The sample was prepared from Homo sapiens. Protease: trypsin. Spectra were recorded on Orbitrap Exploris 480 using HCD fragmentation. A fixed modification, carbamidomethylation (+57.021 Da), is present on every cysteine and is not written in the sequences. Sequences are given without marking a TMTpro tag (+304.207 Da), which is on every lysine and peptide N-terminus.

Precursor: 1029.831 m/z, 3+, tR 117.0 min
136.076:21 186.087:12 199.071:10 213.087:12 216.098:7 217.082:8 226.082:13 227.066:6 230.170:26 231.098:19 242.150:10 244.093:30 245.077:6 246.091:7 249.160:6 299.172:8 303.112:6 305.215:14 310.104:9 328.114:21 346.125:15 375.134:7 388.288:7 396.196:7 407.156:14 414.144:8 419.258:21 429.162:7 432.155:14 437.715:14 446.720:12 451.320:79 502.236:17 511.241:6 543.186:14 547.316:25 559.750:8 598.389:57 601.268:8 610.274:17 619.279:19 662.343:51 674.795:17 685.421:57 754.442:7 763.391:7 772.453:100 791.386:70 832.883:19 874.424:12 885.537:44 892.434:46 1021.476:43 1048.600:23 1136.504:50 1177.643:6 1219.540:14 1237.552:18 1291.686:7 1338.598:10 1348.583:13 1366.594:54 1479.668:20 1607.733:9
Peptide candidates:
#1 NQDETEDTELQGMNEYLSSFK isolated at M+1 (probable, 90%)
Modified residues: only the fixed ones; Formula: C119[13C]14H206N28[15N]4O49S; Calculated monoisotopic mass: 3085.4683 Da; Explained intensity: 82%; Order taken from the database: G12-M13
Labelled peaks: {"136.08": "imm. Y", "186.09": "int QG", "199.07": "int DT-H2O", "213.09": "int ET-H2O", "216.10": "int QD-CO", "217.08": "int DT", "227.07": "int DE-H2O", "231.10": "int ET", "242.15": "int LQ", "244.09": "int QD", "245.08": "int DE", "246.09": "int MN", "299.17": "int LQG", "303.11": "int GMN", "305.22": "whole tag", "328.11": "int DET-H2O", "346.13": "int DET", "375.13": "int MNE", "407.16": "int NEY", "419.26": "b1+", "432.16": "int GMNE", "451.32": "y1+", "547.32": "b2+", "598.39": "y2+", "662.34": "b3+", "685.42": "y3+", "754.44": "y4-H2O+", "763.39": "a4+", "772.45": "y4+", "791.39": "b4+", "874.42": "b5-H2O+", "885.54": "y5+", "892.43": "b5+", "1021.48": "b6+", "1048.60": "y6+", "1136.50": "b7+", "1177.64": "y7+", "1219.54": "b8-H2O+", "1237.55": "b8+", "1291.69": "y8+", "1338.60": "a9+", "1348.58": "b9-H2O+", "1366.59": "b9+", "1479.67": "b10+", "1607.73": "b11+"}